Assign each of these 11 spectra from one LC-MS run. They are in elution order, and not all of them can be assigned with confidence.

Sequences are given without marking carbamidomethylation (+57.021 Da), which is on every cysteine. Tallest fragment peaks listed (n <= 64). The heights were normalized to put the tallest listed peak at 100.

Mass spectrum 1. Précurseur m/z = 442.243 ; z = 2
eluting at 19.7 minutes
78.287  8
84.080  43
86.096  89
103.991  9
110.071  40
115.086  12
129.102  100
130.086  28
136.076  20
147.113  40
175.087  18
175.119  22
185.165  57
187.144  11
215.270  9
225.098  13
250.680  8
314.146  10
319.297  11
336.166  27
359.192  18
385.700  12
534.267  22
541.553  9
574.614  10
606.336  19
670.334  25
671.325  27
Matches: unidentified

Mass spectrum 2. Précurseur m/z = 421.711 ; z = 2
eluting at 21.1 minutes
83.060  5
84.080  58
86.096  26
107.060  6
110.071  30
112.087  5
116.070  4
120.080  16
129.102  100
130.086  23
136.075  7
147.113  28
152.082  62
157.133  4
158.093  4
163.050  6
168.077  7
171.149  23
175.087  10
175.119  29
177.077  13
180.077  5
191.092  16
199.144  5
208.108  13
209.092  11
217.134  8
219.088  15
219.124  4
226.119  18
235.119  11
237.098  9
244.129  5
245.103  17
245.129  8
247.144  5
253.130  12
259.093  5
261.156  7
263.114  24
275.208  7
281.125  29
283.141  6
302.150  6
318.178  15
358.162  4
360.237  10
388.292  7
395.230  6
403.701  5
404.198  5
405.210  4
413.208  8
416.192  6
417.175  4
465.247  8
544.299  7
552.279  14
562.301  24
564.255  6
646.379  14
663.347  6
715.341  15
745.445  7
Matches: unidentified

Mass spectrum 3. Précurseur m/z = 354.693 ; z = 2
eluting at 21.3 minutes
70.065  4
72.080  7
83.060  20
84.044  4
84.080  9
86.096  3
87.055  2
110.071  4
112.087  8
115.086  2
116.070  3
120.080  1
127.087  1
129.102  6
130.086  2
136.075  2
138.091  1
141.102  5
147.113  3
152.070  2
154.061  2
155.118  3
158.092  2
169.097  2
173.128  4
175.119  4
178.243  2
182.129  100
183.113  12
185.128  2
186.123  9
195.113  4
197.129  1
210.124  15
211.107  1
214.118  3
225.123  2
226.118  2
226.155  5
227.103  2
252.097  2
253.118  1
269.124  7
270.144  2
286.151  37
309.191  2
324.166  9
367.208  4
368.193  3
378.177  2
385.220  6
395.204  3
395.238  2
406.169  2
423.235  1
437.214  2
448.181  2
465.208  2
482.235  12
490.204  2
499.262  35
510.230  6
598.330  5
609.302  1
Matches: unknown

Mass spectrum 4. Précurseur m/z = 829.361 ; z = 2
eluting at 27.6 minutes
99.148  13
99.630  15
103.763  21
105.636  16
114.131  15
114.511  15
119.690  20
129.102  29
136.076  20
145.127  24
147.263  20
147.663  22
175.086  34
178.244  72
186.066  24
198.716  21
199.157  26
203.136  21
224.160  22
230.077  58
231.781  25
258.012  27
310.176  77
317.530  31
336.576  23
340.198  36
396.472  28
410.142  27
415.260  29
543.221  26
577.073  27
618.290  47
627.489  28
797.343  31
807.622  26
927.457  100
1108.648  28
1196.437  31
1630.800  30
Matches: no confident match

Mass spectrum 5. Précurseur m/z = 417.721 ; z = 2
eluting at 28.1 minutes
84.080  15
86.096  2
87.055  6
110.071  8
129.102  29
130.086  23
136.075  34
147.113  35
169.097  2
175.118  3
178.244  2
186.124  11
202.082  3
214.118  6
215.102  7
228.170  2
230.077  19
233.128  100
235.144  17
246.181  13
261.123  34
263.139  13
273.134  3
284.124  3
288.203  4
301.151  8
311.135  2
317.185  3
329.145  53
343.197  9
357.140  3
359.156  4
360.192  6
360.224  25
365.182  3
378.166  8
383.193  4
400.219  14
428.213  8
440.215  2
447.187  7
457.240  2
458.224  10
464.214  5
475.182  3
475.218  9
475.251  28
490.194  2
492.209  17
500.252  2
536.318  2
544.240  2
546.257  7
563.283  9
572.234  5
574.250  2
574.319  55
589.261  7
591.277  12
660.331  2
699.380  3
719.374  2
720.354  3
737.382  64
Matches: no reliable match

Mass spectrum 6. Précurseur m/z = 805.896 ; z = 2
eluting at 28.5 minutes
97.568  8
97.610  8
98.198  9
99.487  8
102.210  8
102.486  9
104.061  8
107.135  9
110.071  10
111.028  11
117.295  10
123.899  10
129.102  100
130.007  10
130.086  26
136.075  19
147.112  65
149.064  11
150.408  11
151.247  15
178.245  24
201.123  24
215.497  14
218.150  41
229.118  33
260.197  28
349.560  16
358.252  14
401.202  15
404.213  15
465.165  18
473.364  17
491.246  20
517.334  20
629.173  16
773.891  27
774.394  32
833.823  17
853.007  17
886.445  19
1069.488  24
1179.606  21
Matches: unknown

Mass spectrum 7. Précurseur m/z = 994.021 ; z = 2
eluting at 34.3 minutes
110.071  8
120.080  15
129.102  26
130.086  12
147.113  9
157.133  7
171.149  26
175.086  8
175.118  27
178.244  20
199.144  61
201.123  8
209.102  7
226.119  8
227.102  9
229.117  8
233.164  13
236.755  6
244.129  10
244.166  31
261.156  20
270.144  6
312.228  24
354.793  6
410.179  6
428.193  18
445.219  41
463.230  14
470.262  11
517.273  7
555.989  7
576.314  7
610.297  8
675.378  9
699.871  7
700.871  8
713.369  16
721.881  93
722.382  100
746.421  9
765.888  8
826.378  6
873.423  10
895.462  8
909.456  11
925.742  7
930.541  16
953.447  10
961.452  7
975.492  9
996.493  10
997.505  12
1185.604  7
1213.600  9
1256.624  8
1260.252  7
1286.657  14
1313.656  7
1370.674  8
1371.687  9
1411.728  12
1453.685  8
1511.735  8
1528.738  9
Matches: no reliable match

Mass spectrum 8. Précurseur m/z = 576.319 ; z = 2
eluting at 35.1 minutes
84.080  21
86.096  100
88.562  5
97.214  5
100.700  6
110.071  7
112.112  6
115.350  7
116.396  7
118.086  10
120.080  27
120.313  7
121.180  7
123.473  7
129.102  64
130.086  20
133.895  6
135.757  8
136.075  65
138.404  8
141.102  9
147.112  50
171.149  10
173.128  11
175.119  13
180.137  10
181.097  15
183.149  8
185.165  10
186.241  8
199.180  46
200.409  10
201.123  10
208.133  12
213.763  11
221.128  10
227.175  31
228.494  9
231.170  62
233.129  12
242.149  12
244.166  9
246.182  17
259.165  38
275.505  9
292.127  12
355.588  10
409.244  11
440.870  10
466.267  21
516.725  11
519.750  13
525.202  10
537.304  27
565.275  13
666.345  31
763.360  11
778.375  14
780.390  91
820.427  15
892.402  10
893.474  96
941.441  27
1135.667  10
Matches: unassigned

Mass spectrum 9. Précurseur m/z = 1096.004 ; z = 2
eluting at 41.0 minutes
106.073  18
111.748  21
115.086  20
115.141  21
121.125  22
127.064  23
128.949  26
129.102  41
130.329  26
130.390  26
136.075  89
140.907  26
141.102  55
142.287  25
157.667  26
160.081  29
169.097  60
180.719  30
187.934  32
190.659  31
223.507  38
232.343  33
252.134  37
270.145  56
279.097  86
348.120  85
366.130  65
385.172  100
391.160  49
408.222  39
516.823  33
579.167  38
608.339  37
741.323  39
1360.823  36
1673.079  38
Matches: no peptide assigned

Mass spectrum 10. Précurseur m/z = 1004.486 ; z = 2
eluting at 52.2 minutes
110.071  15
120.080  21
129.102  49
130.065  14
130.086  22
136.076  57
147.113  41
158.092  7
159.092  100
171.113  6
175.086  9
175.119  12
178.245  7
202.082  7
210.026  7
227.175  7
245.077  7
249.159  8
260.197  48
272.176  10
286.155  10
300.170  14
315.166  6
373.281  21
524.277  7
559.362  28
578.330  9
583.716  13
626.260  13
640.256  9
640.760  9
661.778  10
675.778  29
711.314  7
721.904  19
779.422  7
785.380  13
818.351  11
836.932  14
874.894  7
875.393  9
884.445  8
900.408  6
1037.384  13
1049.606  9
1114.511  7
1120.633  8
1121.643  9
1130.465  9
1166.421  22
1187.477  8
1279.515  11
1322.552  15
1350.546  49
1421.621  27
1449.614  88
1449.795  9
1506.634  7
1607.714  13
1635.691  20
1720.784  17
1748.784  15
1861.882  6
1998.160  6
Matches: no peptide assigned

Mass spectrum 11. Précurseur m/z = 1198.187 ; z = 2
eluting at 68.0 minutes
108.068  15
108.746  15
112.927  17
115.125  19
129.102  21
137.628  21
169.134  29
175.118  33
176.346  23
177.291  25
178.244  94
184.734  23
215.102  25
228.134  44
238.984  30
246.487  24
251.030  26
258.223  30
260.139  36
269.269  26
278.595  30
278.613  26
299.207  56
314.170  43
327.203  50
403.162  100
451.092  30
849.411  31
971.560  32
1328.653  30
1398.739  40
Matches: no confident match

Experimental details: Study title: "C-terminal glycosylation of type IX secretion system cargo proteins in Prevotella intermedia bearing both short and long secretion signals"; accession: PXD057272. The biological material was derived from Prevotella intermedia ATCC 25611 = DSM 20706. Sample conditions: strain: ATCC 25611; medium: brain-heart infusion and tryptic soy broth with hemin, vitamin K and cysteine; time: 24 h growth. enzyme=trypsin. Acquisition instrument: Orbitrap Fusion Lumos.